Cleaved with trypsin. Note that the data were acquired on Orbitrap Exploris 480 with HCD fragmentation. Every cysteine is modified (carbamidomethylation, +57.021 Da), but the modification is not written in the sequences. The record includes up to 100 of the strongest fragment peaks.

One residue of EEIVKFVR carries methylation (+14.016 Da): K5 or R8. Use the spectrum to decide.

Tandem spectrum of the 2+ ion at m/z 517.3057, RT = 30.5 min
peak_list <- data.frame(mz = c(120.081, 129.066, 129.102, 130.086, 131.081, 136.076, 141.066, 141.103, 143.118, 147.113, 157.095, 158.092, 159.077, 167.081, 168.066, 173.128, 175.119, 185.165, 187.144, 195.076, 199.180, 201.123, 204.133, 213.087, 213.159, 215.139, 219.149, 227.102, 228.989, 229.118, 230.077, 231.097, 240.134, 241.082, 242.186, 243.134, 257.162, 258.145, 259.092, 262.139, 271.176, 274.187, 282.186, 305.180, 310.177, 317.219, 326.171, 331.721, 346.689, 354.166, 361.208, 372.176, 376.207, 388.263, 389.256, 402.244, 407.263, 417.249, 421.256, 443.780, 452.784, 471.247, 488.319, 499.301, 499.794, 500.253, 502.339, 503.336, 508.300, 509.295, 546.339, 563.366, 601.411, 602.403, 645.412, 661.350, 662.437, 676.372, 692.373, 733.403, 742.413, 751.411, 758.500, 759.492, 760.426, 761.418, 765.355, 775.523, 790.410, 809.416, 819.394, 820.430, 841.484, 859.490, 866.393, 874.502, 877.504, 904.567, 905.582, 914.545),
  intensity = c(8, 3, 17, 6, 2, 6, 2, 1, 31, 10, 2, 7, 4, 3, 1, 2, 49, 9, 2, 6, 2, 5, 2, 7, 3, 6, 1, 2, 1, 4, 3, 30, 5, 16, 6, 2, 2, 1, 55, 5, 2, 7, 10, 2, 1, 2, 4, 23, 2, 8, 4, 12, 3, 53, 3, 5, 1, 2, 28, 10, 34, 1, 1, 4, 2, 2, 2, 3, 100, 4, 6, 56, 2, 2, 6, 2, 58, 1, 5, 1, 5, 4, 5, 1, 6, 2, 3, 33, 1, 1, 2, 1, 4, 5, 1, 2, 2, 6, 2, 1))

The site is K5, and the peptide is written EEIVK(me)FVR. Take y1 at 175.119, y2 at 274.187 and y3 at 421.256: this evidence fits K5 and not R8.

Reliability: very likely
Annotated peaks: [(120.081, "imm. F"), (158.092, "y1-NH3"), (175.119, "y1"), (185.165, "internal IV-CO"), (213.159, "internal IV"), (215.139, "internal EI-CO"), (231.097, "a2"), (241.082, "b2-H2O"), (242.186, "internal VK(me)"), (243.134, "internal EI"), (257.162, "y2-NH3"), (259.092, "b2"), (274.187, "y2"), (282.186, "y4++"), (331.721, "y5++"), (354.166, "b3-H2O"), (372.176, "b3"), (388.263, "y6++"), (389.256, "internal VK(me)F"), (421.256, "y3"), (443.780, "y7-H2O++"), (452.784, "y7++"), (471.247, "b4"), (488.319, "internal VK(me)FV"), (502.339, "internal IVK(me)F"), (508.300, "precursor-H2O++"), (546.339, "y4-NH3"), (563.366, "y4"), (645.412, "y5-NH3"), (662.437, "y5"), (742.413, "b6-H2O"), (760.426, "b6"), (775.523, "y6"), (841.484, "b7-H2O"), (859.490, "b7"), (904.567, "y7")]